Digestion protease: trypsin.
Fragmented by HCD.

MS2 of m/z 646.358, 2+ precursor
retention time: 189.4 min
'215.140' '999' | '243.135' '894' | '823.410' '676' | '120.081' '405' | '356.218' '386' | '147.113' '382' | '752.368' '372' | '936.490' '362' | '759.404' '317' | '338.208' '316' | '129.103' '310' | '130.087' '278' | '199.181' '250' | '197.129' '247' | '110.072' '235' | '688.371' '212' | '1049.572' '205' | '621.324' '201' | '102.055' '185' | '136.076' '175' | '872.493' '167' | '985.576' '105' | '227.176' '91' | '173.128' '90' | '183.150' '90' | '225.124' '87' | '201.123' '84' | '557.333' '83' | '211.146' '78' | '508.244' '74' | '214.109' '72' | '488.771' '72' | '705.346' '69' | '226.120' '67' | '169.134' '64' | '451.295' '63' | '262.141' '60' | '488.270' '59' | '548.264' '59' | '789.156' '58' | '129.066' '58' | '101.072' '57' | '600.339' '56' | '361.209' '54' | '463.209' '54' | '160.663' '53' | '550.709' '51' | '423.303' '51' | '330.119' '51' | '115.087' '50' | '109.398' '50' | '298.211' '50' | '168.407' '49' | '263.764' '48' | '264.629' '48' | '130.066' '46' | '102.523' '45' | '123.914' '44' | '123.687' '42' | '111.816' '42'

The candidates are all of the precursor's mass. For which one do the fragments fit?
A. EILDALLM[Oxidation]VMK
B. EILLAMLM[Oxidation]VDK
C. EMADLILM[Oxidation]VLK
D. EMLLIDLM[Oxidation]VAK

Choose B, EILLAMLM[Oxidation]VDK. b and y ions matched in the spectrum: 5 for A, 11 for B, 1 for C and 2 for D.

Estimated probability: 0.99
What each peak is: 147.113 y1 +K | 262.141 y2 +D | 361.209 y3 +V | 508.244 y4 +M[Oxidation] | 621.324 y5 +L | 752.368 y6 +M | 823.410 y7 +A | 936.490 y8 +L | 1049.572 y9 +L | 243.135 b2 +EI | 356.218 b3 +L | 129.103 y1-H2O | 130.087 y1-NH3 | 557.333 y5-CH4SO | 688.371 y6-CH4SO | 759.404 y7-CH4SO | 872.493 y8-CH4SO | 985.576 y9-CH4SO | 225.124 b2-H2O | 338.208 b3-H2O | 451.295 b4-H2O | 102.055 a1 | 215.140 a2 | 199.181 internal IL-CO | 227.176 internal IL | 298.211 internal LLA